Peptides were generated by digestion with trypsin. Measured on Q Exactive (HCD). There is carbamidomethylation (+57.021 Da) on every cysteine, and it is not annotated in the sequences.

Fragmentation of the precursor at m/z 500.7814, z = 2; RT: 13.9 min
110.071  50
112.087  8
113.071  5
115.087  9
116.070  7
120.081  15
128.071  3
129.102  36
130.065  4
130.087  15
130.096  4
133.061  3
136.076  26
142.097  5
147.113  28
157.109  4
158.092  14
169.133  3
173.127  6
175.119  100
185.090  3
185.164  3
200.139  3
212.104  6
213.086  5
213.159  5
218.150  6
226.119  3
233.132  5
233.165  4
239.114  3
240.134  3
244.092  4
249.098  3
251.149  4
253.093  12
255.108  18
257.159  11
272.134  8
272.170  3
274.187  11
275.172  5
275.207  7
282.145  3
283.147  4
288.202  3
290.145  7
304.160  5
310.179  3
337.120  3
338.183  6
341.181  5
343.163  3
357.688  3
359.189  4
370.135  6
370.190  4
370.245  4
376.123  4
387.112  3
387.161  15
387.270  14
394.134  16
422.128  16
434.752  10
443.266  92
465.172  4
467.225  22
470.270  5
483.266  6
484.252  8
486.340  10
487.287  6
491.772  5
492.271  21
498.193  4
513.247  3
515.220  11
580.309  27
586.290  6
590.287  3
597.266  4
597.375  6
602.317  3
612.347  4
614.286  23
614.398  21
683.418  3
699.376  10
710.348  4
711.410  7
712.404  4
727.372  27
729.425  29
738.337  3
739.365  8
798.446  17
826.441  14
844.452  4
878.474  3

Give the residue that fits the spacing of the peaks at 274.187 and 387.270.
The gap is 113.083, which matches leucine or isoleucine (L/I), residue mass 113.084.

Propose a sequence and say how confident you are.
DRDQVLVR
Estimated confidence: confident, 99%

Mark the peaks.
- 175.119: y1
- 274.187: y2
- 387.270: y3
- 486.340: y4
- 614.398: y5
- 729.425: y6
- 443.266: y7²⁺
- 272.134: b2
- 387.161: b3
- 515.220: b4
- 614.286: b5
- 727.372: b6
- 826.441: b7
- 157.109: y1-H2O
- 158.092: y1-NH3
- 257.159: y2-NH3
- 370.245: y3-NH3
- 597.375: y5-NH3
- 711.410: y6-H2O
- 712.404: y6-NH3
- 434.752: y7-NH3²⁺
- 255.108: b2-NH3
- 370.135: b3-NH3
- 498.193: b4-NH3
- 597.266: b5-NH3
- 710.348: b6-NH3
- 586.290: a5
- 699.376: a6
- 798.446: a7
- 491.772: prec-H2O²⁺
- 492.271: prec-NH3²⁺
- 185.164: internal-VL-CO
- 213.159: internal-VL
- 244.092: internal-DQ
- 343.163: internal-DQV
- 112.087: Imm-R-NH3

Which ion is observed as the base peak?
m/z 175.119 is y1: the last residue (R), charge 1+.

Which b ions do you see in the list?
b2, b3, b4, b5, b6 and b7.

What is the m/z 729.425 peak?
m/z 729.425 = y6; the last 6 residues (DQVLVR), charge 1+.